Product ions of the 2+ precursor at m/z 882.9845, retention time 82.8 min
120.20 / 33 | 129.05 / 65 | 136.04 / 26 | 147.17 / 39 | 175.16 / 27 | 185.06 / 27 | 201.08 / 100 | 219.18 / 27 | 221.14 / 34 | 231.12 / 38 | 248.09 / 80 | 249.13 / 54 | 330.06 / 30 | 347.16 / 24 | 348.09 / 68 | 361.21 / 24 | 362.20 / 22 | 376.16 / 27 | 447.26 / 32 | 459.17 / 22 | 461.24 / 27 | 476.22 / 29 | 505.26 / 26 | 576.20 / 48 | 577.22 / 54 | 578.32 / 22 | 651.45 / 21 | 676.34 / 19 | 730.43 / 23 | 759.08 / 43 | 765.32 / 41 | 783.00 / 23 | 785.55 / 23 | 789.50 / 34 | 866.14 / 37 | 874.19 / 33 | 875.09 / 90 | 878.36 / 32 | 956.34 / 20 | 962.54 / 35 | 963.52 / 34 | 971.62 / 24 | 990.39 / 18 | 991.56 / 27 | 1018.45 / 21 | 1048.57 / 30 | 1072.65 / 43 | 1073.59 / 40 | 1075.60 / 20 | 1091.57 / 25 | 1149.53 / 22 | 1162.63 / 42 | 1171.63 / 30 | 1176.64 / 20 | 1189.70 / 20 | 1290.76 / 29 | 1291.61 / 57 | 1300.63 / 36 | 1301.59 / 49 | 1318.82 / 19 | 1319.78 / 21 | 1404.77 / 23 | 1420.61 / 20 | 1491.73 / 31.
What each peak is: 175.16 y1 +R; 461.24 y4 +TGK; 576.20 y5 +D; 962.54 y8 +SWL; 1075.60 y9 +I; 1176.64 y10 +T; 1290.76 y11 +N; 759.08 y13²⁺ +IL; 1189.70 b10; 231.12 b2-H2O; 785.55 b7-H2O; 1171.63 b10-H2O; 221.14 a2; 447.26 a4; 874.19 parent-H2O²⁺; 120.20 Imm-F
Likeliest peptide: TFILNTISWLDTGKR (prob. 0.99)
Formula: C81H129N21O23 | Matched intensity: 23% | Bond coverage: 8 of 14 | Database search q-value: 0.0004 | Protein's organism: Xenopus laevis | Order not fixed by the main ion series: T1-F2, S8-L10, T12-K14

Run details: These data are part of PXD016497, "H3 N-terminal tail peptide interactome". Source organism: Xenopus laevis. Conditions of this sample: material: egg extract; extract: biotinylated H3.3 N-terminal tail peptide pull-down, streptavidin beads. Proteins were proteolysed with trypsin. Spectra from Orbitrap Fusion, fragmentation method HCD. Low-resolution MS/MS; allow 0.5 m/z on fragment masses.